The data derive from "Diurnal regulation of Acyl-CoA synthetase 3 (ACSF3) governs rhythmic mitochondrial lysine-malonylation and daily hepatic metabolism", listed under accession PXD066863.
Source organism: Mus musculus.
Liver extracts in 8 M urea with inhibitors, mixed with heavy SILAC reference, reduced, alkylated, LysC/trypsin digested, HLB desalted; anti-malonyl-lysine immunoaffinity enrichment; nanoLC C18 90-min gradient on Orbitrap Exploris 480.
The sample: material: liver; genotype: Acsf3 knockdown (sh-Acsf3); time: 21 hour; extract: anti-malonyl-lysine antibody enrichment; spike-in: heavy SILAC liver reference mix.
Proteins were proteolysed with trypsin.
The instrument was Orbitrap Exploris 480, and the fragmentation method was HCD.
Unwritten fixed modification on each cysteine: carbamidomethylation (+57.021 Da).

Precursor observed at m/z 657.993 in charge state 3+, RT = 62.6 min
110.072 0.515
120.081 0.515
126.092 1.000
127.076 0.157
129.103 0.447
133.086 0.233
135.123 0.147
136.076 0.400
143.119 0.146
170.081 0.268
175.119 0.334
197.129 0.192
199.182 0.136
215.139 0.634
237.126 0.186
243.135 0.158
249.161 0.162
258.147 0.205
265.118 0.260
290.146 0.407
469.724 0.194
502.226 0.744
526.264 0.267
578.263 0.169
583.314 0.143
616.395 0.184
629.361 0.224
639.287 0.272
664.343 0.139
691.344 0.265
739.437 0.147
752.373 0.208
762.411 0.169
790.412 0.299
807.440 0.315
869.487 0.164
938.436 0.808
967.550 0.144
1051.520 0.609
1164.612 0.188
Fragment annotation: y1+ +R 175.119 | y2+ +D 290.146 | y4+ +PD 502.226 | y5+ +H 639.287 | y6+ +L 752.373 | y8+ +GE 938.436 | y8++ 469.724 | y9+ +I 1051.520 | y9++ 526.264 | y10+ +I 1164.612 | y11++ +Y 664.343 | b2+ +EL 243.135 | a2+ 215.139 | internal-TY-CO 237.126 | internal-TY 265.118 | imm. H 110.072 | imm. Y 136.076
Best candidate: ELSK[+86.0004]TYIIGELHPDDR
Posterior probability: 99%
Alternative assignments: none close
Formula: C86H134N22O31
Theoretical neutral mass: 1970.9585 Da
Intensity explained: 52%
Cleavages seen: 10 of 15
Observed mass: 1970.957 Da
Order not shown by the fragments: E1-L2, S3-T5, G9-E10, P13-D14